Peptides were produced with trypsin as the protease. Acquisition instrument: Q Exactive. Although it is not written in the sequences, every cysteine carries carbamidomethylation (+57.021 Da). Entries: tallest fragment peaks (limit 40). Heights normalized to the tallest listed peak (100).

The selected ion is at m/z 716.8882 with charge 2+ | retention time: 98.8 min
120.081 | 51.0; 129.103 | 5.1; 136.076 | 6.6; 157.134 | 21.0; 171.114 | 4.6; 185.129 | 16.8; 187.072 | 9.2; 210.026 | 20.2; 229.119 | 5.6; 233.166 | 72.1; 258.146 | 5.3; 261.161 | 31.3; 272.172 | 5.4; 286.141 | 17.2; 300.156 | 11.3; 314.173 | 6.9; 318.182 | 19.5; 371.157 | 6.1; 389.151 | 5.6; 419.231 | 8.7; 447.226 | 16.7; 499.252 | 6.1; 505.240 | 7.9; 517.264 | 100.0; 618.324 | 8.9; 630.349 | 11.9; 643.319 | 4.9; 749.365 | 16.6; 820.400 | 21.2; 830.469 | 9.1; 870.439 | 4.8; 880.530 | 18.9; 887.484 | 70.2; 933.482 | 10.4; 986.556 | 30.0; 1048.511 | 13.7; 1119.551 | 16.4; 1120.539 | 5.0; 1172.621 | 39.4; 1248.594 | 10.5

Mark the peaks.
517.264 y5
630.349 y6 +I
830.469 y8 +LS
887.484 y9 +G
986.556 y10 +V
1172.621 y12 +GE
261.161 b2 +FL
318.182 b3 +G
447.226 b4 +E
129.103 y1-H2O
258.146 y2-H2O
499.252 y5-H2O
233.166 a2
419.231 a4
171.114 int. LG
187.072 int. GE
229.119 int. EV
286.141 int. GEV
300.156 int. LGE
371.157 int. PSGE
120.081 immonium F

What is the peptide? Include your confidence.
FLGEVGLSIPSGEK (0.99)

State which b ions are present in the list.
b2, b3 and b4.

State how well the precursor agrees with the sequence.
The m/z calculates to 716.8877, so the error is +0.6 ppm.

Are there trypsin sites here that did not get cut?
The peptide contains none.